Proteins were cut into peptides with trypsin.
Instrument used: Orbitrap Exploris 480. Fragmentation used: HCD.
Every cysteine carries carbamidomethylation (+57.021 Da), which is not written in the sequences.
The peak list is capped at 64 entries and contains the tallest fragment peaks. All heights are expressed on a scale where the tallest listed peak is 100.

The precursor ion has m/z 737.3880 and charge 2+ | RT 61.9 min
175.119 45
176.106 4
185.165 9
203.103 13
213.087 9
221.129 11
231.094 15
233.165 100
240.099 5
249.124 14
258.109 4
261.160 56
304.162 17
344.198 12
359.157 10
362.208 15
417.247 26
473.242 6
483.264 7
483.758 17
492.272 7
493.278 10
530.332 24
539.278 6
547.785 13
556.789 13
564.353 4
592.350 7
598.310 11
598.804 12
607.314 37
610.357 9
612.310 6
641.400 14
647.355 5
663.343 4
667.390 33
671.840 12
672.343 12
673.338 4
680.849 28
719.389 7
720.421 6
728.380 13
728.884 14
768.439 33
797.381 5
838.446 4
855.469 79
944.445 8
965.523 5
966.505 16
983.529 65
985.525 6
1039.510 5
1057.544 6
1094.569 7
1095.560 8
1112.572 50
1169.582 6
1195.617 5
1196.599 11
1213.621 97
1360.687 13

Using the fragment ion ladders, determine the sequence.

The precursor is at m/z 737.3880, its charge is 2+, and its neutral mass is 1472.761 Da.

y series read C-terminus first; origin at water plus a proton (19.018):
y1 175.119: +156.101 = R
y2 304.162: +129.043 = E
y3 417.247: +113.085 = L/I
y4 530.332: +113.085 = L/I
y5 667.390: +137.058 = H
y6 768.439: +101.049 = T
y7 855.469: +87.030 = S
y8 983.529: +128.060 = Q
y9 1112.572: +129.043 = E
y10 1213.621: +101.049 = T
y11 1360.687: +147.066 = F
Between the last y ion and the whole peptide (MH+): 113.08 = L/I

b series read N-terminus first; origin at a proton (1.007):
b2 261.160: +260.153 = maybe F + L/I; order not shown
b3 362.208: +101.048 = T
b ion 944.445: +582.237 = a gap that this step does not resolve

The spectrum matches IFTEQSTHLLER, whose calculated mass is 1472.762 Da. The masses do not tell L from I, so that choice is not read from the ladders.

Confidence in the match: confident
Assigned peaks:
233.165 a2
1213.621 y10
855.469 y7
983.529 y8
261.160 b2
1112.572 y9
175.119 y1
607.314 y10^2+
768.439 y6
667.390 y5
680.849 y11^2+
417.247 y3
530.332 y4
483.758 y8-NH3^2+
304.162 y2
966.505 y8-NH3
362.208 b3
728.884 p-NH3^2+
249.124 FT internal
1360.687 y11
728.380 p-H2O^2+
556.789 y9^2+
547.785 y9-H2O^2+
672.343 y11-H2O^2+ M+1
671.840 y11-H2O^2+
598.804 y10-NH3^2+
344.198 b3-H2O
221.129 FT-CO internal
1196.599 y10-NH3
598.310 y10-H2O^2+
493.278 HLLE internal
359.157 TEQ internal
944.445 b8
492.272 y8^2+
483.264 y8-H2O^2+
1094.569 y9-H2O
473.242 b4-H2O
1195.617 y10-H2O
965.523 y8-H2O
240.099 EQ-H2O internal
838.446 y7-NH3
258.109 EQ internal